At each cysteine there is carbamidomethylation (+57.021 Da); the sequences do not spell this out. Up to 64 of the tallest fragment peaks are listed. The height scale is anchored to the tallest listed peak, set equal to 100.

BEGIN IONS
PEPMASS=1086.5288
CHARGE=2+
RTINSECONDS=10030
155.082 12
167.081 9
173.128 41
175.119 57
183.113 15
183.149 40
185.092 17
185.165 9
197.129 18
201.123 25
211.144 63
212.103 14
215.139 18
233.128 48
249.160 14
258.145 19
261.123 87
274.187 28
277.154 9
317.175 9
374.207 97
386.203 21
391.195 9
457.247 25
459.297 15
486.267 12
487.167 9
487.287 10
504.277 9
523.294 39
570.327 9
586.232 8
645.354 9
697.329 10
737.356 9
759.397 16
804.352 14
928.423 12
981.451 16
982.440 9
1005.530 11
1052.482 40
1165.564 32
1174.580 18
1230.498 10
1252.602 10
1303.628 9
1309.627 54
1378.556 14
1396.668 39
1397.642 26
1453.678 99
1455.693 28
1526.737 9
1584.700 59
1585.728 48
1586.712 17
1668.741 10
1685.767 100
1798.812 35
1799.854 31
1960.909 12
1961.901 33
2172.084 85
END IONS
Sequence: LPYITMGSGSLACMSVLESR
Probability correct: 0.99
Close rivals: none in contention
Modified residues: only the fixed ones; Chemical formula: C92H154N24O30S3; Theoretical neutral mass: 2171.0425 Da; Explained intensity: 64%; Bonds covered: 14 of 19; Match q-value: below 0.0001; Order taken from the database: L1-P2, C13-V16, E18-S19
Peak identities:
1685.767 → y16+
1453.678 → y14+
374.207 → b3+
261.123 → PY internal
211.144 → b2+
1584.700 → y15+
175.119 → y1+
1309.627 → y12+
233.128 → PY-CO internal
173.128 → SL-CO internal
183.149 → a2+
1052.482 → y9+
1396.668 → y13+
1961.901 → y18+
1165.564 → y10+
201.123 → SL internal
258.145 → GSL internal
197.129 → IT-H2O internal
215.139 → IT internal
981.451 → y8+
183.113 → SL-H2O internal
459.297 → a4+
249.160 → YI-CO internal
486.267 → y4-H2O+
487.287 → b4+
1252.602 → y11+
1668.741 → y16-NH3+
391.195 → y3+
277.154 → YI internal
570.327 → b5-H2O+
504.277 → y4+

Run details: Sample origin: Schistosoma mansoni. The sample: material: male posterior third (back end); time: adult, 45 days after mouse infection; sex: male. The sample was digested using trypsin.